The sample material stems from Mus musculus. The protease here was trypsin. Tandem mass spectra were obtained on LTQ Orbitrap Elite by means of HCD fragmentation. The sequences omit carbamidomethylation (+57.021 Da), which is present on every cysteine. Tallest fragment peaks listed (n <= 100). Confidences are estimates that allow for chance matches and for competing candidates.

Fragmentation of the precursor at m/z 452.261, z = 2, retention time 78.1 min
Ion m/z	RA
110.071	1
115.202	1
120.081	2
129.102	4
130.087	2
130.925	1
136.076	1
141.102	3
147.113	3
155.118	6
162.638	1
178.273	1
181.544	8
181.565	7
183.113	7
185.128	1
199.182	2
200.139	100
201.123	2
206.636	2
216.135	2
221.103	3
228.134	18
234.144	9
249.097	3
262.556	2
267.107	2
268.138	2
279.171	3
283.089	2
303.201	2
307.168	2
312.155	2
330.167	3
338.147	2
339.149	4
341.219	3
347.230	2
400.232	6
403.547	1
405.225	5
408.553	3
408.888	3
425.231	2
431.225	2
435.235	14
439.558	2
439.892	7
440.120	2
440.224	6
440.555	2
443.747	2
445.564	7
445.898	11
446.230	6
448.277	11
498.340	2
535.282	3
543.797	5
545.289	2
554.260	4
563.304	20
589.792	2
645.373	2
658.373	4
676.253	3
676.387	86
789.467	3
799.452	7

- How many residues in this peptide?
  Number of residues: 8.

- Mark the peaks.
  [(147.113, "y(1)"), (234.144, "y(2)"), (347.230, "y(3)"), (448.277, "y(4)"), (563.304, "y(5)"), (676.387, "y(6)"), (789.467, "y(7)"), (228.134, "b(2)"), (341.219, "b(3)"), (129.102, "y(1)-H2O"), (130.087, "y(1)-NH3"), (216.135, "y(2)-H2O"), (545.289, "y(5)-H2O"), (658.373, "y(6)-H2O"), (200.139, "a(2)"), (443.747, "parent-NH3++"), (183.113, "int. LS-H2O"), (201.123, "int. LS"), (312.155, "int. LDT-H2O"), (330.167, "int. LDT")]

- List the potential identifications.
  - NILDTLSK, probability 99%

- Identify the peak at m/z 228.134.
  The ion at m/z 228.134 is b(2), corresponding to the first 2 residues (NI), charge 1+.